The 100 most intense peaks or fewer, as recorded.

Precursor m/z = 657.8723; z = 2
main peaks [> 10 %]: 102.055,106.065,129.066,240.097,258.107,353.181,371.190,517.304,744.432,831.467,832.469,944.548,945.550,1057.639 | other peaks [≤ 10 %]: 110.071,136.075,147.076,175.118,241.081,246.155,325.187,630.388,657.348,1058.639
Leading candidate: EQLLSNLGTIAR (99%)
Elemental formula: C56H99N17O19; Precursor mass error: -0.2 ppm; Organism: Chlamydomonas reinhardtii; Neutral mass: 1313.730 Da
Explained peaks: y1 (175.118), y2 (246.155), y5 (517.304), y6 (630.388), y7 (744.432), y8 (831.467), y9 (944.548), y10 (1057.639), b2 (258.107), b3 (371.190), b2-18 (240.097), b2-17 (241.081), b3-18 (353.181), a1 (102.055), y8 M+1 (832.469), y9 M+1 (945.550), y10 M+1 (1058.639)

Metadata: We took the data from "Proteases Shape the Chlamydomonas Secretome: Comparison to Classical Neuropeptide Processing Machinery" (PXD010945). Organism of origin: Chlamydomonas reinhardtii. Sample conditions: material: soluble secretome of mating gametes; extract: SDS-PAGE gel slice, tryptic digest. enzyme=trypsin. The measurements were made on Orbitrap Fusion.